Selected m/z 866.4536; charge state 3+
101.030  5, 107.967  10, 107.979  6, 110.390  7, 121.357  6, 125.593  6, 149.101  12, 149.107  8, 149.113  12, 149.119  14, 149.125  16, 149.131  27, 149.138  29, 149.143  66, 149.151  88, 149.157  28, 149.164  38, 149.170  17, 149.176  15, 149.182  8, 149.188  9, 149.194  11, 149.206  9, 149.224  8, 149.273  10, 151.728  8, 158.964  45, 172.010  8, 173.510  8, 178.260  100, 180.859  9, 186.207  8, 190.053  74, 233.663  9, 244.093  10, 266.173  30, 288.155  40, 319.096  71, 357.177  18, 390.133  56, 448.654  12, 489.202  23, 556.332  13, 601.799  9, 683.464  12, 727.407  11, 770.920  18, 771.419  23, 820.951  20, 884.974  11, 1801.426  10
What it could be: {"[Acetyl]-M[Oxidation]EAVLNELVSVEDLK[TMTpro]NFER": 0.90}
Calculated monoisotopic mass: 2596.3379 Da
Error: +0.4 ppm
Bonds covered: 6 of 18
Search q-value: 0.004
From protein: Mitochondrial fission 1 protein (Fis1, Q9CQ92)
Species: Mus musculus
Residues the ladder does not order: L5-V9, V11-R19
Matched peaks: 190.053 -> b1; 319.096 -> b2; 357.177 -> internal-LNE; 390.133 -> b3; 489.202 -> b4; 727.407 -> y9++; 770.920 -> y10++; 771.419 -> y10++ isotope

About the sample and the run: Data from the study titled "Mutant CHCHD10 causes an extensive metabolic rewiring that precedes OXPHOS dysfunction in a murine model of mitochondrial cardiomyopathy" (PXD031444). Sample species: Mus musculus. Cleaved with trypsin. MS/MS on Orbitrap Fusion Lumos, fragmentation by HCD.